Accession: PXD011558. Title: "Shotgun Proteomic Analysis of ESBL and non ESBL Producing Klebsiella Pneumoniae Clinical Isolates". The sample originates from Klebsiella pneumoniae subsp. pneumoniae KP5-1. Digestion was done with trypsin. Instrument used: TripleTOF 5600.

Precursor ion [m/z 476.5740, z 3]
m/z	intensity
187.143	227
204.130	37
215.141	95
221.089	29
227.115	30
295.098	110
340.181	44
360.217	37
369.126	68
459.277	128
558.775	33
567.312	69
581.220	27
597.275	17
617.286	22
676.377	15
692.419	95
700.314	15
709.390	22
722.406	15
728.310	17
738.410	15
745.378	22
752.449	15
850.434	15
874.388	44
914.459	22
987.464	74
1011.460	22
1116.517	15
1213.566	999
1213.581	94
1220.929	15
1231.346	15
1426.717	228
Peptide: TIPELEQHFEGK
Confidence in the match: high
Chemical formula: C64H98N16O21
Monoisotopic mass: 1426.7092 Da
Mass error: -6.3 ppm
Backbone bonds with an ion: 7 of 11
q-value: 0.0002
Measured neutral mass: 1426.700 Da
Residues whose order the peaks leave open: T1-I2, H8-E10, G11-K12
Peaks accounted for: 187.143 [a2+]; 204.130 [y2+]; 215.141 [b2+]; 340.181 [internal IPE]; 558.775 [y9++]; 597.275 [internal PELEQ]; 617.286 [y5+]; 728.310 [y6-NH3+]; 745.378 [y6+]; 874.388 [y7+]; 987.464 [y8+]; 1116.517 [y9+]; 1213.581 [y10+]